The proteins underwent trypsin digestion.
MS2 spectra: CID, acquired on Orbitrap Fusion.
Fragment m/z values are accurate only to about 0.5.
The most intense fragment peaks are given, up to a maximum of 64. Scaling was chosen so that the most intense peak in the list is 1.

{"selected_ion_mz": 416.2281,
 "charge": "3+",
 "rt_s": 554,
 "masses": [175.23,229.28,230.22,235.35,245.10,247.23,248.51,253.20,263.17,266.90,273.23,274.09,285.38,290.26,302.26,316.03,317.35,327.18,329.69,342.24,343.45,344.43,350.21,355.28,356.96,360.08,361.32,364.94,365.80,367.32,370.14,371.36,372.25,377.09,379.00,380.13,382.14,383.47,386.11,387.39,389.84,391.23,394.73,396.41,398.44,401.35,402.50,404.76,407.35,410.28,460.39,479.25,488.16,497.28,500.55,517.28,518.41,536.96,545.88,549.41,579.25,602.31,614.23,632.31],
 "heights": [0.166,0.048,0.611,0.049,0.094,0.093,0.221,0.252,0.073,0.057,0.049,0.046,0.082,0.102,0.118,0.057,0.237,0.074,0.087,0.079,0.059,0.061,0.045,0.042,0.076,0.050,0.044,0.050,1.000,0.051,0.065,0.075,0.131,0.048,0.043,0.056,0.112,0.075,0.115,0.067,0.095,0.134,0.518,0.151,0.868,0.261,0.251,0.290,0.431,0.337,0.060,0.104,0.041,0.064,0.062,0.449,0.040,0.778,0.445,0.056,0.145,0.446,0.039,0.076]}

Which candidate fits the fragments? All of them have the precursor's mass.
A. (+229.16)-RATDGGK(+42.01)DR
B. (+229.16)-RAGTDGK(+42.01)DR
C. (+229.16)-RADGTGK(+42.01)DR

Pick B, (+229.16)-RAGTDGK(+42.01)DR. Series b and y, matched ions: 10 for A, 12 for B and 10 for C.

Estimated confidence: 99%
Labelled peaks: 175.23 -> y1, 290.26 -> y2, 365.80 -> b5^2, 367.32 -> y6^2, 410.28 -> precursor-H2O^3, 460.39 -> y3, 479.25 -> b7^2, 517.28 -> y4, 518.41 -> y4 13C, 536.96 -> b8^2, 632.31 -> y5